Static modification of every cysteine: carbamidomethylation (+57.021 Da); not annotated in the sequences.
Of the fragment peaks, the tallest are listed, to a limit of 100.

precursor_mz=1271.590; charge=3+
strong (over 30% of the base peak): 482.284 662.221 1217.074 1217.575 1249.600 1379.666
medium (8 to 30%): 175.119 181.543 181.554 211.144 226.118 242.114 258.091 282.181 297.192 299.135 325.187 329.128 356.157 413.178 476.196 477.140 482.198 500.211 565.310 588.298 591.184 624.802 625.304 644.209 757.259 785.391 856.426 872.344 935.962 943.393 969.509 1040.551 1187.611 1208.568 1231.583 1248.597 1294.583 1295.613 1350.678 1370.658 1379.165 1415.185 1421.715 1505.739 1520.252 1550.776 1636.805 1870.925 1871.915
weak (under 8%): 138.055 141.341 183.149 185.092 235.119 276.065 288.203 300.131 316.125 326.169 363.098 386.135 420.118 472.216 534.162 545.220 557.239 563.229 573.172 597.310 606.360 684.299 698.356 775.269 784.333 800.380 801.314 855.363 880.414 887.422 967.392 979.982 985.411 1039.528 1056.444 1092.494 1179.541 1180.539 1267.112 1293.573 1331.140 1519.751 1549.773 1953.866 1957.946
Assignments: y1 175.119, b2 185.092, internal-PAG 226.118, b3 242.114, internal-PLA 282.181, y2 288.203, b4 299.135, internal-PAGV 325.187, internal-DPL 326.169, internal-PCA 329.128, b5 356.157, internal-SCD 363.098, b6 413.178, internal-GSCD 420.118, a7 472.216, internal-PCAF 476.196, b7-H2O 482.198, y4 482.284, b7 500.211, internal-PCAFS 563.229, y5 597.310, y6 698.356, b9-H2O 757.259, b9 775.269, y7 785.391, y8 856.426, y17++ 935.962, b11-H2O 967.392, y9 969.509, b11 985.411, y10 1040.551, b12 1056.444, y11 1187.611, y22-NH3++ 1208.568, y22++ 1217.074, y22++ M+1 1217.575, y12 1350.678, y26-NH3++ 1370.658, y26++ 1379.165, y13 1421.715, y29++ 1519.751, y29++ M+1 1520.252, y14 1549.773, y14 M+1 1550.776, y15 1636.805, y17 1870.925, y17 M+1 1871.915, y18 1957.946
Candidates: {"(ac)-AAGGGGSCDPLAPAGVPCAFSPHSQAYFALASTDGHLR": "99%"}
Explained intensity: 53%
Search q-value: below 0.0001
Organism: Homo sapiens
Residues the ladder does not order: A1-A2, C8-D9, P10-L11, P13-V16, P17-F20, P22-H23, G35-H36

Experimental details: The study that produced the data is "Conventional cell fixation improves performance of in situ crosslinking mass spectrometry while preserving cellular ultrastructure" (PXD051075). The study covers Escherichia coli and Homo sapiens. Sample details: strain: A549; material: cells; treatment: no fixation; dose: 1 mM labeling reagent; time: 30 min labeling; medium: Ham's F-12K with 10% FBS. The digest was prepared with trypsin. Acquired on Orbitrap Eclipse with HCD.